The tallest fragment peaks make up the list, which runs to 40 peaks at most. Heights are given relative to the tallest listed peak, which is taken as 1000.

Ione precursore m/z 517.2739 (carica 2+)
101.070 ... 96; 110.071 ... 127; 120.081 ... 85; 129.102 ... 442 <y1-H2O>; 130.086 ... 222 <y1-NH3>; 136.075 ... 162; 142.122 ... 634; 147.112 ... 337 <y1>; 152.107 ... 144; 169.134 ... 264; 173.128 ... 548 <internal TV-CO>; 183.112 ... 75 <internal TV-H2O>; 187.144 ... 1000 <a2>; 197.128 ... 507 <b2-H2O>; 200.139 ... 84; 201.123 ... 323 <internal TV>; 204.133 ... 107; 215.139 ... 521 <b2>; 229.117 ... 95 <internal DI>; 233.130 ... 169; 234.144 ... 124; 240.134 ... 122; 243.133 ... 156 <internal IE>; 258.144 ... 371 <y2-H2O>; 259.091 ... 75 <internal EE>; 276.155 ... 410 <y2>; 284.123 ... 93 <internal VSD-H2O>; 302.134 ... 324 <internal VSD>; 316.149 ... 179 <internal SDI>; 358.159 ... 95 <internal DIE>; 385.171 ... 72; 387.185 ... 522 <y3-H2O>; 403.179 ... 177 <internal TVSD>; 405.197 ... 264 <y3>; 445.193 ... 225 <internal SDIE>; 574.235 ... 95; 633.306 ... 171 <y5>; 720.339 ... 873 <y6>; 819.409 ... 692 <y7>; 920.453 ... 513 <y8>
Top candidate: ITVSDIEEK, probability 0.99
PTMs: none
Formula: C44H76N10O18
Theoretical neutral mass: 1032.5339 Da
Matched intensity: 80%
Backbone bonds with an ion: 7 of 8
Protein match: Uncharacterized protein (HMPREF9195_00888, A0AA87NR89)
Order taken from the database: D5-I6

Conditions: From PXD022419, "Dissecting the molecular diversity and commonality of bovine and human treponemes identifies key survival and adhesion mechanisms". Sample conditions: material: cell pellet. Protease for the digest: trypsin. Which instrument? Q Exactive.